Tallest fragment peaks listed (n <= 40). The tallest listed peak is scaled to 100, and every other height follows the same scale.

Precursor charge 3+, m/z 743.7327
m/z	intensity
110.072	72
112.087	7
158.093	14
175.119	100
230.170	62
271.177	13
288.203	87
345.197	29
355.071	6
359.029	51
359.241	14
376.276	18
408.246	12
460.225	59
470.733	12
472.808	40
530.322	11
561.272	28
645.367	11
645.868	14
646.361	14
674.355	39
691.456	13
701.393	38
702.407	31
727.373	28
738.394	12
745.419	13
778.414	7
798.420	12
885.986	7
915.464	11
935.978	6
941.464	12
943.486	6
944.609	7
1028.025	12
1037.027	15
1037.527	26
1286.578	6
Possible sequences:
- (tmt)-DDTLHETEDVK(tmt)EAIR (high)
Modified residues: a TMT 6/10/11-plex tag on the N-terminus and a TMT 6/10/11-plex tag on K11; Monoisotopic mass: 2228.1690 Da; Precursor error: +3.2 ppm; Intensity explained: 66%; Bond coverage: 10 of 14; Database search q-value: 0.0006; Source protein: Cytochrome b-c1 complex subunit 7 (Uqcrb, Q9D855); Protein positions: 35-49; Observed mass: 2228.176 Da; Residues whose order the peaks leave open: H5-E6, T7-E8, V10-E12
Peak assignments:
y1+ 175.119
y2+ 288.203
H immonium 110.072
intact tag 230.170
b2+ 460.225
y6++ 472.808
b4+ 674.355
b1+ 345.197
b3+ 561.272
y1-NH3+ 158.093
a4+ 646.361
y9++ iso1 645.868
y3+ 359.241
y2-NH3+ 271.177
b6++ 470.733
y7++ 530.322
y9++ 645.367
R-NH3 immonium 112.087
y6+ 944.609
y11++ 778.414
b12++ 935.978

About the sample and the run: Sampled organism(s): Mus musculus. Protease: trypsin. Fragmentation was carried out by HCD, with Q Exactive as the instrument.